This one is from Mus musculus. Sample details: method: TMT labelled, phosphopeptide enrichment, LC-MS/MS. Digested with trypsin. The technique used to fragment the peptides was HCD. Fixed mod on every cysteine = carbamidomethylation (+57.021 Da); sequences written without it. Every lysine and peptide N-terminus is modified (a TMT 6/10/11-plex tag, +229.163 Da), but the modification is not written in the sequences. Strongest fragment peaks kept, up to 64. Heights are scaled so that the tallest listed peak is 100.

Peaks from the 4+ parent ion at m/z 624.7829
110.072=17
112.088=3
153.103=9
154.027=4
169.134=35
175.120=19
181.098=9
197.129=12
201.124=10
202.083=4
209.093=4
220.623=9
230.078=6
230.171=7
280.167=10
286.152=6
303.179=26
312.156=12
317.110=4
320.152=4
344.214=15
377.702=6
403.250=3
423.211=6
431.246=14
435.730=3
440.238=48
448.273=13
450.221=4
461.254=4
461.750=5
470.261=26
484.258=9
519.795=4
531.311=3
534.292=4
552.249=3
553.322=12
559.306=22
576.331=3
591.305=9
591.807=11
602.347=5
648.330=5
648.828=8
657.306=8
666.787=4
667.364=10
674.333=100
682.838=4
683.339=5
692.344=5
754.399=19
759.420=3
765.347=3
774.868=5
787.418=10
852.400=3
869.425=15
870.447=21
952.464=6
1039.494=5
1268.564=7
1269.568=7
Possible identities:
* NSQDIT[Phospho]PVDNSM[Oxidation]DSNIHQR	99%
Modifications: phosphorylation on T6 and oxidation on M12
Calculated monoisotopic mass: 2495.0951 Da
Explained intensity: 73%
Bond coverage: 14 of 18
Organism: Mus musculus
Measured neutral mass: 2495.102 Da
Order not shown by the fragments: T6-V8, D9-N10, S11-M12
Fragment ions:
110.072  imm(H)
112.088  imm(R-NH3)
169.134  int(PV-CO)
175.120  y1
197.129  int(PV)
202.083  int(NS)
220.623  y3^2
230.078  int(DN)
230.171  intact tag
286.152  y2-NH3
303.179  y2
312.156  int(PVD)
317.110  int(DNS)
344.214  b1
377.702  y6^2
403.250  a2
423.211  y3-NH3
431.246  b2
440.238  y3
531.311  a3
552.249  y9^2
553.322  y4
559.306  b3
657.306  b4-NH3
666.787  y11^2
667.364  y5
674.333  b4
754.399  y6
759.420  a5
787.418  b5
852.400  y7-NH3
869.425  y7
870.447  b6-H3PO4
952.464  y8-CH4SO
1039.494  y9-CH4SO
1268.564  y11-CH4SO
1269.568  y11-CH4SO 13C